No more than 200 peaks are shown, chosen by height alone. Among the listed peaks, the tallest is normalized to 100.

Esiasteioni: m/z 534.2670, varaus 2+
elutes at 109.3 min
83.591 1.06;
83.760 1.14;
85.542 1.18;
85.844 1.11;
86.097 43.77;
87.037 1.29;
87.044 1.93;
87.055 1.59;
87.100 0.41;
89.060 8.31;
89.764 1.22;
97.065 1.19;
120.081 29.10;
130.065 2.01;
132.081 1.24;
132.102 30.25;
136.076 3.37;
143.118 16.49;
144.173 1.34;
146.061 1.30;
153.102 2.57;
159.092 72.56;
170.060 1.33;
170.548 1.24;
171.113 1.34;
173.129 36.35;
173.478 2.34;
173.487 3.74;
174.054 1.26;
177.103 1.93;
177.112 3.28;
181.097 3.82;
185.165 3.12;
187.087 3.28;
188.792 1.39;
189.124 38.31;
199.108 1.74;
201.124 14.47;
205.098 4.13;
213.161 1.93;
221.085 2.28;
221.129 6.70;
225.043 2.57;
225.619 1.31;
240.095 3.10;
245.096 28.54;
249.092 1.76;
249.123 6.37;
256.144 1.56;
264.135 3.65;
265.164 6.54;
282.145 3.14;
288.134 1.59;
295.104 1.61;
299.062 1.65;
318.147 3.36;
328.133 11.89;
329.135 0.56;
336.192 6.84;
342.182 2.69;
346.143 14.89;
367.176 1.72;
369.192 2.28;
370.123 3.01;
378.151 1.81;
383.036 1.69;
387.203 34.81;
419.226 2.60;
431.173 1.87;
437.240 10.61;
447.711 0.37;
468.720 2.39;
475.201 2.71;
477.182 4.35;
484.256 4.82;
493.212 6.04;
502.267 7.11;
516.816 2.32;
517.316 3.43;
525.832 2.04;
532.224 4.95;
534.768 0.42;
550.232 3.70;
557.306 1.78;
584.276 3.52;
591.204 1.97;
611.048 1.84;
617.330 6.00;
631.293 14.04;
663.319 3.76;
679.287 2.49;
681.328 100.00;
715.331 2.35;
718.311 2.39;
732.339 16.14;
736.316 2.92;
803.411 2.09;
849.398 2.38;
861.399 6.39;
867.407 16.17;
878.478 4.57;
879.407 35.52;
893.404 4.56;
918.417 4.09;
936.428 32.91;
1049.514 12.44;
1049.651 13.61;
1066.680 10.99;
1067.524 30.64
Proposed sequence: SLWPM(ox)TFGL 0.99
Modifications: oxidation on M5
Formula: C51H74N10O13S
Precursor error: +3.5 ppm
Explained intensity: 78%
Backbone bonds with an ion: 7 of 8
Source protein: NADH dehydrogenase [ubiquinone] iron-sulfur protein 7, mitochondrial (NDUFS7, O75251)
Location: 78-86
Taxon: Homo sapiens
Order not fixed by the main ion series: S1-L2
Labelled peaks:
* 132.102 = y1
* 189.124 = y2
* 336.192 = y3
* 437.240 = y4
* 584.276 = y5
* 681.328 = y6
* 867.407 = y7
* 201.124 = b2
* 387.203 = b3
* 484.256 = b4
* 631.293 = b5
* 732.339 = b6
* 879.407 = b7
* 936.428 = b8
* 171.113 = y2-H2O
* 419.226 = y4-H2O
* 617.330 = y6-CH4SO
* 663.319 = y6-H2O
* 803.411 = y7-CH4SO
* 849.398 = y7-H2O
* 369.192 = b3-H2O
* 861.399 = b7-H2O
* 918.417 = b8-H2O
* 173.129 = a2
* 502.267 = parent-CH4SO²⁺
* 1067.524 = parent
* 177.103 = int. FG-CO
* 205.098 = int. FG
* 221.129 = int. TF-CO
* 245.096 = int. PM(ox)
* 249.092 = int. M(ox)T
* 249.123 = int. TF
* 328.133 = int. PM(ox)T-H2O
* 346.143 = int. PM(ox)T
* 431.173 = int. WPM(ox)
* 493.212 = int. PM(ox)TF
* 532.224 = int. WPM(ox)T
* 550.232 = int. PM(ox)TFG
* 86.097 = L/I immonium
* 120.081 = F immonium
* 159.092 = W immonium
* 329.135 = int. PM(ox)T-H2O+i

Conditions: The sample was obtained from Homo sapiens. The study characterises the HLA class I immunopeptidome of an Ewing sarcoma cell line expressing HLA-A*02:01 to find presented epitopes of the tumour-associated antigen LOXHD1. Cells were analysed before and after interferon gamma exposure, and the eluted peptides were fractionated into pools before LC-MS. Sample conditions: run type: fraction series; strain: SK-N-MC expressing HLA-A*02:01; material: cells; health: Ewing sarcoma; treatment: untreated; extract: HLA class I peptides (bb7.2 immunoprecipitation); fraction: 4. Protease digestion: not performed. Tandem mass spectra were obtained on Orbitrap Fusion.